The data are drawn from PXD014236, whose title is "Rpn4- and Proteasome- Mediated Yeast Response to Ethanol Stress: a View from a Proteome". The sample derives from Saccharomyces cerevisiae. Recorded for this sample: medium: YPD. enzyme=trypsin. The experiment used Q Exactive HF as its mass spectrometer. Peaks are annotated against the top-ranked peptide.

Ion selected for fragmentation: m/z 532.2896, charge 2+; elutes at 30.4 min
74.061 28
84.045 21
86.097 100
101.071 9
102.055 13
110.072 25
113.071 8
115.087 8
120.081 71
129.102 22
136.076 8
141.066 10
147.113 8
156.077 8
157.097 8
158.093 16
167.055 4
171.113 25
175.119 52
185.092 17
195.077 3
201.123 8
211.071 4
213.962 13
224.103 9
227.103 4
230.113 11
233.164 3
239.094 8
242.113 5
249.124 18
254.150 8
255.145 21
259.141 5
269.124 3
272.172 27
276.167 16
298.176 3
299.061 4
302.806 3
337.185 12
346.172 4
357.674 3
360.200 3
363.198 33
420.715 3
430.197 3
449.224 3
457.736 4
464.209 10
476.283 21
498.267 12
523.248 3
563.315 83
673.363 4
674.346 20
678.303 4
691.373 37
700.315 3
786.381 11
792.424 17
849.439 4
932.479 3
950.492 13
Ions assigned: {"y1": 175.119, "y2": 276.167, "y3": 363.198, "y4": 476.283, "y5": 563.315, "y6": 691.373, "y7": 792.424, "y9": 950.492, "b2": 171.113, "y1-NH3": 158.093, "y2-NH3": 259.141, "y3-NH3": 346.172, "y6-H2O": 673.363, "y6-NH3": 674.346, "y6-H2O++": 337.185, "y9-H2O": 932.479, "b3-H2O": 254.150, "int. SI": 201.123, "int. TQ": 230.113, "T immonium": 74.061, "Q-NH3 immonium": 84.045, "L/I immonium": 86.097, "Q immonium": 101.071}
Sequence: LGTTQSISTR
Probability correct: 99%
Modified residues: none; Share of listed intensity explained: 57%; Cleavages seen: 9 of 9; Protein match: Mannosyl-oligosaccharide glucosidase (CWH41, P53008); Residues whose order the peaks leave open: none